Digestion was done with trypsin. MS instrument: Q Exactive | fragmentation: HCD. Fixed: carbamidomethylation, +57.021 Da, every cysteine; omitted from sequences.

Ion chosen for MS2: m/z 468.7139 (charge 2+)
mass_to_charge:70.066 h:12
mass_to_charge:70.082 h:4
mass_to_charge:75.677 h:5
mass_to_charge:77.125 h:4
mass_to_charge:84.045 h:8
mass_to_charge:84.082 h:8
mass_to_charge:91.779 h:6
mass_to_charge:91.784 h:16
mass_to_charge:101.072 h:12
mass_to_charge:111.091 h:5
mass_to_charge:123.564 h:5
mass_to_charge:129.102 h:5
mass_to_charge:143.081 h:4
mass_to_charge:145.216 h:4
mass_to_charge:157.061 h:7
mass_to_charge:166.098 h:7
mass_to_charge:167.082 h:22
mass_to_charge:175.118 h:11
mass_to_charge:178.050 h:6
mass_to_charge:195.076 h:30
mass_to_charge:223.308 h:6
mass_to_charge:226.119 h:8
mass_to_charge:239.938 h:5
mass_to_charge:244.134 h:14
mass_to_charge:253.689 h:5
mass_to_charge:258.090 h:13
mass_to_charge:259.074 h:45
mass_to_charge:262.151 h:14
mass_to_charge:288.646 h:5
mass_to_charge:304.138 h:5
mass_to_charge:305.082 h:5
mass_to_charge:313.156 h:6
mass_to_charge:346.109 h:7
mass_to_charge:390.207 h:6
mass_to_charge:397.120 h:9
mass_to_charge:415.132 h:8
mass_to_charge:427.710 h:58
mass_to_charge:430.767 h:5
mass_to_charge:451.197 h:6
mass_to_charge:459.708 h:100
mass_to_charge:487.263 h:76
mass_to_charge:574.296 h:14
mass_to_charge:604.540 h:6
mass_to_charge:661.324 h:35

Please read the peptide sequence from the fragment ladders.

The precursor sits at m/z 468.7139 with charge 2+, so the neutral mass is 935.413 Da.

The y-ion series, read from the C-terminus, with a start of 19.018 (water plus a proton):
y1 175.118: +156.100 = R
y2 262.151: +87.033 = S
y3 390.207: +128.056 = Q
y4 487.263: +97.056 = P
y5 574.296: +87.033 = S
y6 661.324: +87.028 = S
What is left from the last y ion to MH+: 275.10 = a gap, perhaps M(+15.99) + Q

These singly charged ions give only part of the sequence: <275.10>SSPQSR.

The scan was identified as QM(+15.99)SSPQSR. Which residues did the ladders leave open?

- QM(+15.99): calculated 275.094, observed 275.10
Peptide mass: 935.413 Da (calculated).

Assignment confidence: confident
Fragment annotation: 459.708: precursor-H2O^2, 487.263: y4, 259.074: b2-NH3, 661.324: y6, 244.134: y4^2, 262.151: y2, 574.296: y5, 258.090: b2-H2O, 70.066: imm(P), 101.072: a1, 175.118: y1, 226.119: int. PQ, 84.045: imm(Q-NH3), 346.109: b3-NH3, 390.207: y3